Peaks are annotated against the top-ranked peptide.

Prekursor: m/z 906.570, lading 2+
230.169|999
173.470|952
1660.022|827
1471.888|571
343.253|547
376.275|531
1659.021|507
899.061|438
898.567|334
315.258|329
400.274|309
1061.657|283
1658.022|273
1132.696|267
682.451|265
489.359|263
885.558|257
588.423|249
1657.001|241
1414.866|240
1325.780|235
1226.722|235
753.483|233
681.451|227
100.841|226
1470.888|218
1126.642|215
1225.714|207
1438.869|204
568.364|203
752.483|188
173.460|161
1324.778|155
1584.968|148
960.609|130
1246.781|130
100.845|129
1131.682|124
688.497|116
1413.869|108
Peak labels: 230.17 is intact tag | 315.26 is a1 | 343.25 is b1 | 376.28 is y1 | 400.27 is b2 | 489.36 is y2 | 568.36 is b4 | 588.42 is y3 | 681.45 is b5 | 752.48 is b6 | 885.56 is y6-NH3 | 1131.68 is y9
Matches:
- [TMT6plex]-IGPALATGNTVVLK[TMT6plex], very strong, 99%
PTMs: a TMT 6/10/11-plex tag on the N-terminus and a TMT 6/10/11-plex tag on K14; Cleavages seen: 8 of 13; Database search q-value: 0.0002; Protein match: aldehyde dehydrogenase (NAD(+)) (CTHT_0006570, G0RYG1); Protein positions: 269-282; Taxon: Chaetomium thermophilum; Order not shown by the fragments: P3-A4, T7-V11

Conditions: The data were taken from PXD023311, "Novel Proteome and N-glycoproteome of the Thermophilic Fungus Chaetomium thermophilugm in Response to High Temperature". The sample was prepared from Thermochaetoides thermophila. Sample details: strain: CGMCC 3.17990; material: mycelium; medium: CCM medium; time: 3 days growth; temperature: 30, 50 and 55 °C mixed in one TMT set; fraction: 10. Proteins were proteolysed with trypsin. For these measurements the instrument was Q Exactive Plus and fragmentation was done by HCD.